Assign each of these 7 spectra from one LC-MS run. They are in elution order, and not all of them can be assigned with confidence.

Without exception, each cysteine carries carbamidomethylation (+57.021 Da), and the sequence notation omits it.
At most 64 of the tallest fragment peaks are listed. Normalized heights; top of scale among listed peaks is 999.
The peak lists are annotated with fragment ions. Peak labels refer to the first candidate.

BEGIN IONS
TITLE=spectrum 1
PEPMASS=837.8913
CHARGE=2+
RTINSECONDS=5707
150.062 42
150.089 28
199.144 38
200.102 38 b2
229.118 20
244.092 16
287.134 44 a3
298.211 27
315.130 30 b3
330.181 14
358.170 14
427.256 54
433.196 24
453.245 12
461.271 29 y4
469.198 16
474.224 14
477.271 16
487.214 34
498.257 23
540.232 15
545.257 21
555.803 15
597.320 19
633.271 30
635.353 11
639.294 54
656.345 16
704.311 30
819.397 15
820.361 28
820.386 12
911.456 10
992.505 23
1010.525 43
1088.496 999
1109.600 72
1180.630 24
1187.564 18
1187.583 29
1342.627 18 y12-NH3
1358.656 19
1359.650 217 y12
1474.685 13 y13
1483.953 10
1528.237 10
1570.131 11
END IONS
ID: AQDPDDQN[Deamidated]QTVNTVK picked at isotope +1 (very weak, 20%); else AQDPDDQNQ[Deamidated]TVNTVK picked at isotope +1 (very weak, 5%); else AQDPDDQ[Deamidated]NQTVNTVK picked at isotope +1 (very weak, 5%); else another sequence or form (moderate, 70%)

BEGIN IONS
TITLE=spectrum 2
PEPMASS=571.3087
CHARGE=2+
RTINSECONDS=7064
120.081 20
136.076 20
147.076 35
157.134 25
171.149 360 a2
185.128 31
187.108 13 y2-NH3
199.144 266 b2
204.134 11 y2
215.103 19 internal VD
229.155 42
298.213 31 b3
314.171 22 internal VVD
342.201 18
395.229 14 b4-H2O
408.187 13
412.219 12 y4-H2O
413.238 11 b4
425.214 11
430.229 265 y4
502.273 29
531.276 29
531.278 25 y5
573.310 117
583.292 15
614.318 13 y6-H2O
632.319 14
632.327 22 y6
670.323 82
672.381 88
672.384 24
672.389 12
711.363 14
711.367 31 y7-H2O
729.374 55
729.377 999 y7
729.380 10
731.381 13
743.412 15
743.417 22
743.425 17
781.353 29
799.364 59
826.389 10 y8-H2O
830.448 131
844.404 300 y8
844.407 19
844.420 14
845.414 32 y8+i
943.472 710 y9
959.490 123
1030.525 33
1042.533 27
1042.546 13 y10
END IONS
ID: VVVDPTTPEGK (very strong, 99%)
Mass error: +0.2 ppm
Bonds covered: 8 of 10
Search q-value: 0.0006
Stretches of unproven order: P8-E9, G10-K11

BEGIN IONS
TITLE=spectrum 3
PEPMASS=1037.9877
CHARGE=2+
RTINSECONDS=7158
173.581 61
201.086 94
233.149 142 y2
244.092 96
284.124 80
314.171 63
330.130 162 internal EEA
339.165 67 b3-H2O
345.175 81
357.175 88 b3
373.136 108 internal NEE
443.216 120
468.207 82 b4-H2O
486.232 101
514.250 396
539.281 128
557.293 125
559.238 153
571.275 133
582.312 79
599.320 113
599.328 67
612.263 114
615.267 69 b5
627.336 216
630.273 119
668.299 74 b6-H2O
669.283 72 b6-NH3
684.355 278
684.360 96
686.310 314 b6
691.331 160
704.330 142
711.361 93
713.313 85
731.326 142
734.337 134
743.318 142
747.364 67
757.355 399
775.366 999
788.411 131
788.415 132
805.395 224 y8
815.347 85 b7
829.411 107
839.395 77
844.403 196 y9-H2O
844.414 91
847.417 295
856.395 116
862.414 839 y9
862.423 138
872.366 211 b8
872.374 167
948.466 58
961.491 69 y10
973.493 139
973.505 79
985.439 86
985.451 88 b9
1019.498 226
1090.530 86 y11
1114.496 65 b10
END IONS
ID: ELNEEAEGIEVGPSTTDATL (very strong, 99%)
Mass error: +0.9 ppm
Bonds covered: 10 of 19
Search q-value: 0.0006
Stretches of unproven order: E1-N3, P13-A18, T19-L20

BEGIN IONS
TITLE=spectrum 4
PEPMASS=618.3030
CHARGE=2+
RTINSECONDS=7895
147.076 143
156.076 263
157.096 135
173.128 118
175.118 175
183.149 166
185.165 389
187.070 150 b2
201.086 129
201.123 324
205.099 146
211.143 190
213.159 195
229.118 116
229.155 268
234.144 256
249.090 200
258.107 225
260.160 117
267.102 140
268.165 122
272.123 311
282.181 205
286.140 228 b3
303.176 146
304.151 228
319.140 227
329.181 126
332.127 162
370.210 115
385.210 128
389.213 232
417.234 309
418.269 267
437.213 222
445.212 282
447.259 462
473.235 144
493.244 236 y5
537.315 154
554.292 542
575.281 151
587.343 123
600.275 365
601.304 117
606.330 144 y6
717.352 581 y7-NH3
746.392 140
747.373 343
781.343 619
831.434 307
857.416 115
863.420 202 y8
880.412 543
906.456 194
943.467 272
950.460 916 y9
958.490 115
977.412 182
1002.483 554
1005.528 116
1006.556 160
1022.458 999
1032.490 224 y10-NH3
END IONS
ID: ADVSEQISMAGK (weak, 60%); else another sequence or form (weak, 40%)

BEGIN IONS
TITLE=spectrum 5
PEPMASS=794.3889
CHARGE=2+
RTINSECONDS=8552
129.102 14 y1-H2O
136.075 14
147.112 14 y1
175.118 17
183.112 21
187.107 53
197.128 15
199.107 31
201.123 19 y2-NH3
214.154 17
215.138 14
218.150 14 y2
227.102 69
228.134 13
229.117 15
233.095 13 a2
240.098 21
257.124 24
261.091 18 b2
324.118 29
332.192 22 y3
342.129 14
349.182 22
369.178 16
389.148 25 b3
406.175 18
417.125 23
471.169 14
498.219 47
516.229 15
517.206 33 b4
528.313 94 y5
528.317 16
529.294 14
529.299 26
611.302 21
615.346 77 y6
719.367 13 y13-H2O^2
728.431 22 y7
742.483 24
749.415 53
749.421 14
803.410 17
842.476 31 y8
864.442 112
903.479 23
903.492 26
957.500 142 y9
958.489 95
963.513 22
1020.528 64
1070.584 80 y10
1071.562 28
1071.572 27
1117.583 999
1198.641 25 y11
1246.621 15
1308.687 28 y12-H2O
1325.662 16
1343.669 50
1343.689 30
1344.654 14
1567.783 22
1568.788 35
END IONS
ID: MEQQIDNLSPVNAK picked at isotope +1 (strong, 90%)
Bonds covered: 11 of 13
Stretches of unproven order: M1-E2, P10-V11

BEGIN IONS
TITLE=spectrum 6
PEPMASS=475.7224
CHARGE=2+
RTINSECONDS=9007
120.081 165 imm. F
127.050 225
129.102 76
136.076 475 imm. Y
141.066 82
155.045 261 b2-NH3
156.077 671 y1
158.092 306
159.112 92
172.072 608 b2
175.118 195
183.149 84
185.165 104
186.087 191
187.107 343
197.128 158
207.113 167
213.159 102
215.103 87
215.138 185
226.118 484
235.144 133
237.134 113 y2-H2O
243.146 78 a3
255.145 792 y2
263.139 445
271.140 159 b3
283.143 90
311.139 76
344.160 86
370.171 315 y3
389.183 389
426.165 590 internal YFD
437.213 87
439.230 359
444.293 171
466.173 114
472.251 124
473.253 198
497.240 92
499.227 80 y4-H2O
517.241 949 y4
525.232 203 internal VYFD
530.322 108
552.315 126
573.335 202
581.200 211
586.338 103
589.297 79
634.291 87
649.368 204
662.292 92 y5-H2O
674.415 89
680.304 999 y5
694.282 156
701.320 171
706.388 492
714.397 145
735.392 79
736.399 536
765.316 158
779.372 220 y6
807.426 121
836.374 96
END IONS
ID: GNVYFDVH (very strong, 99%)
Mass error: +0.9 ppm
Bonds covered: 6 of 7
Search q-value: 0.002
Stretches of unproven order: G1-N2

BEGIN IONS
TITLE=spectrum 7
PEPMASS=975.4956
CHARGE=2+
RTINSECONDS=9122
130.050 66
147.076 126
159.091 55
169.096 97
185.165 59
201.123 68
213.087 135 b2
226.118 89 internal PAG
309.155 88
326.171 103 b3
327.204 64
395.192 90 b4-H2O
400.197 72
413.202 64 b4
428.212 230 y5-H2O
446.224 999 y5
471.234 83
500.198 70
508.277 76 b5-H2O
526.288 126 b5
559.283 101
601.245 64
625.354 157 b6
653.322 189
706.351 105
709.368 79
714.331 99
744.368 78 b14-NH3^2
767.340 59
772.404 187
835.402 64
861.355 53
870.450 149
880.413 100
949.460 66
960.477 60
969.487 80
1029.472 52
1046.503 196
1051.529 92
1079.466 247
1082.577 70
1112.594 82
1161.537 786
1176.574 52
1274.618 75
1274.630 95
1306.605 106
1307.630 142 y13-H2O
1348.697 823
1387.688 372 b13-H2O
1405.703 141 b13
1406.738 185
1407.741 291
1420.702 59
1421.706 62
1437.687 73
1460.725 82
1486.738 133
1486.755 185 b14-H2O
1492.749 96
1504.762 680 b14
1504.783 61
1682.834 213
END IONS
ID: PDISLVIDGHEQTVPAGTT (strong, 90%)
Mass error: +1.3 ppm
Bonds covered: 7 of 18
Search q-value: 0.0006
Stretches of unproven order: P1-D2, I7-T13, P15-T19

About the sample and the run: The biological material was derived from Schaalia odontolytica. The study asks how association with the ultrasmall epibiont Saccharibacteria (TM7) changes its host bacterium Schaalia odontolytica XH001 and its ability to induce periodontal inflammation. Cell wall proteomes of XH001 cultures with and without the TM7 epibiont (5 biological replicates each) were compared by nanoLC-MS/MS. The sample: material: cell wall; medium: brain heart infusion (BHI) broth; time: 24 h growth; extract: mutanolysin-released cell wall proteins. The proteins underwent trypsin digestion. Source instrument: Orbitrap Fusion.